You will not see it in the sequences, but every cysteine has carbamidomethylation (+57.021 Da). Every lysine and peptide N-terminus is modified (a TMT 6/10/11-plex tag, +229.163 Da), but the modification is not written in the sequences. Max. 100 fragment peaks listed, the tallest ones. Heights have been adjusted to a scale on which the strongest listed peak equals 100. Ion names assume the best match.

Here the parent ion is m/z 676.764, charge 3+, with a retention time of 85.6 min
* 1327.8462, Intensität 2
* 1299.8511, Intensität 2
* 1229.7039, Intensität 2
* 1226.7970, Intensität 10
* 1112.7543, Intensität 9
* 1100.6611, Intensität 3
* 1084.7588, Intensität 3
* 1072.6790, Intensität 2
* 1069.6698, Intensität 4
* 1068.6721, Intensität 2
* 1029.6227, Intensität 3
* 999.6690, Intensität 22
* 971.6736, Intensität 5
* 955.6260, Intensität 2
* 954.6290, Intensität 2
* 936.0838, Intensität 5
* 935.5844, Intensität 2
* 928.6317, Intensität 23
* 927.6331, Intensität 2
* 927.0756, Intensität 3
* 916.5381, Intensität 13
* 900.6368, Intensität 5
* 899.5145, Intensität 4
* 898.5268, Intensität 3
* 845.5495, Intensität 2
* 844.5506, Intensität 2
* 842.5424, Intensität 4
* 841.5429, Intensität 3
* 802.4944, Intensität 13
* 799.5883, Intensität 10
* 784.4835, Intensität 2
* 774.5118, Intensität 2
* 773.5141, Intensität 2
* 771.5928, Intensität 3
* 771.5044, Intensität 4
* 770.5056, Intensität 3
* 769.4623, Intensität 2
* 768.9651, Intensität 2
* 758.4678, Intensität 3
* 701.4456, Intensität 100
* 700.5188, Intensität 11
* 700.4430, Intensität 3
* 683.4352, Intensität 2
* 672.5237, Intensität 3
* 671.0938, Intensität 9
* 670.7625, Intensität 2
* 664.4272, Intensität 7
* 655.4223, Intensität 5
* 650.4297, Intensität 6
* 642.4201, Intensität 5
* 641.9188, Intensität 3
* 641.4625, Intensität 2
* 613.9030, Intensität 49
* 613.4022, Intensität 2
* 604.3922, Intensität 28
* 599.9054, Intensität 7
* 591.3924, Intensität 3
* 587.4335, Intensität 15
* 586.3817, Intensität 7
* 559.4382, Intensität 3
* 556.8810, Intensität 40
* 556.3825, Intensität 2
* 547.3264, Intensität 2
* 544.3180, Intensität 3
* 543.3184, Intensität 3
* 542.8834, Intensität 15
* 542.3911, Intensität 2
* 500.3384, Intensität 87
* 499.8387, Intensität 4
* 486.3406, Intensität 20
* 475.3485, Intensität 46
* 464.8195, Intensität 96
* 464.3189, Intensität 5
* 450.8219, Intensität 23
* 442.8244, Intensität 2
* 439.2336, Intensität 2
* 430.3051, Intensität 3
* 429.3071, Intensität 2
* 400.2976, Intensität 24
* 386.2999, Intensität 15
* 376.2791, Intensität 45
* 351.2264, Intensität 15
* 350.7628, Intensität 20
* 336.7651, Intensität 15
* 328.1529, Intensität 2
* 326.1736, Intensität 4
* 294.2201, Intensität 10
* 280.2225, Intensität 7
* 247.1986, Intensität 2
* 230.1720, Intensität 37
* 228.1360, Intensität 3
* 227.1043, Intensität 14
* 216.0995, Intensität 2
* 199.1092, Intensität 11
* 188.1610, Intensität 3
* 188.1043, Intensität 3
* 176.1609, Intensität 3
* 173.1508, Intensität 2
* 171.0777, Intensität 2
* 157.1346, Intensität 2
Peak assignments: 376.2791 is y1; 475.3485 is y2; 604.3922 is y3; 701.4456 is y4; 351.2264 is y4++; 802.4944 is y5; 916.5381 is y6; 1029.6227 is y7; 1100.6611 is y8; 1229.7039 is y9; 587.4335 is b1; 294.2201 is b1++; 700.5188 is b2; 350.7628 is b2++; 799.5883 is b3; 400.2976 is b3++; 928.6317 is b4; 464.8195 is b4++; 999.6690 is b5; 500.3384 is b5++; 1112.7543 is b6; 556.8810 is b6++; 1226.7970 is b7; 613.9030 is b7++; 1327.8462 is b8; 664.4272 is b8++; 586.3817 is y3-H2O; 683.4352 is y4-H2O; 784.4835 is y5-H2O; 898.5268 is y6-H2O; 899.5145 is y6-NH3; 655.4223 is b8-H2O++; 768.9651 is b10-NH3++; 559.4382 is a1; 672.5237 is a2; 771.5928 is a3; 900.6368 is a4; 971.6736 is a5; 1084.7588 is a6; 1299.8511 is a8; 670.7625 is precursor-H2O+++; 671.0938 is precursor-NH3+++; 188.1043 is NT-CO internal; 199.1092 is TP internal; 216.0995 is NT internal; 227.1043 is PE internal; 228.1360 is LN internal; 326.1736 is PEV internal; 328.1529 is TPE internal; 230.1720 is whole tag; 769.4623 is b10-NH3++ isotope
Shortlist:
1) KLVEALNTPEVK: 0.99
Modifications: only the fixed ones
Elemental formula: C84[13C]12H165N18[15N]3O25
Explained intensity: 79%
Protein: Lipoprotein (Dhaf_1485, B8FP12)
Position in protein: 255-266
Neutral mass: 2027.270 Da

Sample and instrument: The sample originates from Desulfitobacterium hafniense DCB-2. Sample conditions: strain: DCB-2; material: cells; extract: OFF-Gel peptide fraction; fraction: 07. Proteins were cut into peptides with trypsin. Fragmentation was carried out by HCD, with Orbitrap Fusion Lumos as the instrument.